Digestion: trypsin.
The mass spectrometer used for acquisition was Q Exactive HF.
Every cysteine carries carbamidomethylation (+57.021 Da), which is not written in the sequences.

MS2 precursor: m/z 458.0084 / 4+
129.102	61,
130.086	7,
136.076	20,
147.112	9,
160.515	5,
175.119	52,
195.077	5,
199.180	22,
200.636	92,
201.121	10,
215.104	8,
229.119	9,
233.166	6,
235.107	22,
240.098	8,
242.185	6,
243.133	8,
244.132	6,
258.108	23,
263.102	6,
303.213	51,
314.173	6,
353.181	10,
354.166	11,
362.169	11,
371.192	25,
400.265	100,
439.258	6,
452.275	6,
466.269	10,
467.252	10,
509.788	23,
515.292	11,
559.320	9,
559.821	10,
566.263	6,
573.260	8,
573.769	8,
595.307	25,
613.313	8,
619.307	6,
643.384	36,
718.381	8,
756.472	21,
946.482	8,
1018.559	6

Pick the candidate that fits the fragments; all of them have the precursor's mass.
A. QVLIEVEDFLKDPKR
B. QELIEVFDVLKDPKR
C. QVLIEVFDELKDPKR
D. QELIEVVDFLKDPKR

Answer: D, QELIEVVDFLKDPKR. Matching b and y ions: 10 for A, 11 for B, 7 for C and 14 for D.

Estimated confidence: 0.99
Fragment assignments:
* 400.265 = y3
* 200.636 = y3++
* 175.119 = y1
* 303.213 = y2
* 643.384 = y5
* 595.307 = b5-H2O
* 371.192 = b3
* 258.108 = b2
* 509.788 = y8++
* 235.107 = DF-CO internal
* 756.472 = y6
* 354.166 = b3-NH3
* 515.292 = y4
* 362.169 = VDF internal
* 466.269 = b4-H2O
* 201.121 = EV-CO internal
* 353.181 = b3-H2O
* 559.821 = y9++ isotope
* 467.252 = b4-NH3
* 559.320 = y9++
* 229.119 = EV internal
* 240.098 = b2-H2O
* 613.313 = b5
* 215.104 = VD internal
* 243.133 = EL internal
* 314.173 = VVD internal
* 263.102 = DF internal
* 452.275 = y7++
* 1018.559 = y8
* 242.185 = LK internal